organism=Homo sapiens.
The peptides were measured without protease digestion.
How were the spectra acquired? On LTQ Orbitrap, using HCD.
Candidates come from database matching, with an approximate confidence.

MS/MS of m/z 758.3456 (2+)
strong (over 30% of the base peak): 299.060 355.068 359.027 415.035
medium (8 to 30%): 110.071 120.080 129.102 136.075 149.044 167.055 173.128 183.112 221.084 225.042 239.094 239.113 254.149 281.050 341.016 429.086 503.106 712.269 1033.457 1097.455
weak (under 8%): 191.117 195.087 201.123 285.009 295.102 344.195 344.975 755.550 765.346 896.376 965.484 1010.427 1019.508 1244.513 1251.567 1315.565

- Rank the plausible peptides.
    VTAFSNMDDM[Oxidation]LQK (prob. 95%)

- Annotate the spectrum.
  765.346 [y(6)], 896.376 [y(7)], 1010.427 [y(8)], 1097.455 [y(9)], 1244.513 [y(10)], 1315.565 [y(11)], 201.123 [b(2)], 129.102 [y(1)-H2O], 1033.457 [y(9)-CH4SO], 1251.567 [y(11)-CH4SO], 183.112 [b(2)-H2O], 254.149 [b(3)-H2O], 173.128 [a(2)], 120.080 [immonium F]

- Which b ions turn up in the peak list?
  b2.

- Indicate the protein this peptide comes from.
  Collagen alpha-1(XV) chain (COL15A1, P39059), residues 1135 to 1147.

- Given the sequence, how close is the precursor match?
  We calculate m/z 758.3445, so the error is +1.4 ppm.